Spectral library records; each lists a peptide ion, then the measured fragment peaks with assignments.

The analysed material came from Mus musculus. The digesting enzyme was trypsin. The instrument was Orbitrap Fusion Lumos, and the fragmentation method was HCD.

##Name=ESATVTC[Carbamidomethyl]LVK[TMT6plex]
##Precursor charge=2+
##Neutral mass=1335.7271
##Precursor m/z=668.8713
# ProductMz	Relative intensity	label
133.043	2	C(cam) immonium
145.097	5	internal-AT-CO
155.081	7	internal-AT-H2O
155.118	2
159.076	2	internal-SA
171.076	4
173.092	5	internal-AT
173.128	8	internal-TV-CO
178.201	6
181.061	4
183.113	3	internal-TV-H2O
189.087	3	a2+
199.071	11	b2-H2O+
201.123	9	internal-TV
217.082	6	b2+
224.103	9
229.118	3
230.170	19	tag ion
242.113	14
246.127	4	internal-C[Carbamidomethyl]L-CO
252.098	4
254.150	3
260.124	4	a3+
262.086	9	internal-TC[Carbamidomethyl]
270.108	10	b3-H2O+
271.129	2
274.122	3	internal-C[Carbamidomethyl]L
284.160	7	internal-TVT-H2O
288.119	5	b3+
302.171	2	internal-TVT
325.151	3
335.135	4
341.182	4
343.144	3	internal-VTC[Carbamidomethyl]-H2O
343.161	5
353.146	37
361.154	2	internal-VTC[Carbamidomethyl]
371.156	28	b4-H2O+
375.170	7	internal-TC[Carbamidomethyl]L
376.276	75	y1+
389.167	5	b4+
424.219	6
425.203	4
442.230	5
443.214	2
452.214	6
460.241	2
470.225	5	b5-H2O+
474.238	2	internal-VTC[Carbamidomethyl]L
475.344	66	y2+
551.542	5
551.793	6
553.262	3
571.272	2	b6-H2O+
588.428	44	y3+
731.432	2	y4-NH3+
748.458	50	y4+
758.497	2
805.480	4
831.495	4	y5-H2O+
849.506	100	y5+
930.562	2	y6-H2O+
948.574	20	y6+
1049.622	6	y7+
$$$$
Estimated probability: 0.99

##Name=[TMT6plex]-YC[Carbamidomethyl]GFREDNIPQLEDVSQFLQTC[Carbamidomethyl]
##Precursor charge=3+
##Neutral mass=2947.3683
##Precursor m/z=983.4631
# ProductMz	Relative intensity	label
120.081	35	F immonium
136.075	9	Y immonium
175.119	11
178.201	100
178.207	15
179.048	35	y1+
201.123	12
211.144	9	internal-IP
212.103	10
216.098	10	internal-SQ
226.118	21	internal-PQ
230.170	38	tag ion
272.171	23
280.096	29	y2+
339.203	10	internal-IPQ
373.117	9
376.276	63
390.144	21	y3-H2O+
433.297	15
455.151	18
475.344	20
526.226	8
554.221	25
579.266	38	b7++
583.272	23	internal-PQLED
635.375	14
636.287	52	b8++
653.289	13
678.832	64
692.829	45	b9++
704.359	12
736.422	30
741.356	12	b10++
787.450	31
791.387	21
805.385	53	b11++
847.932	11
861.925	27	b12++
892.511	16
898.384	8
926.448	34	b13++
975.449	13	b14-NH3++
993.465	8
1033.497	37	b15++
1059.492	11
1062.631	14
1068.005	42	b16-H2O++
1077.012	21	b16++
1078.580	10
1079.574	12
1085.526	20
1127.043	15
1132.034	14	b17-H2O++
1140.496	10	b7-NH3+
1141.041	26	b17++
1157.523	24	b7+
1199.558	9
1200.579	13
1254.542	13	b8-NH3+
1271.567	23	b8+
1356.653	45	a9+
1367.622	12	b9-NH3+
1384.652	38	b9+
1420.196	10
$$$$
Estimated probability: 0.99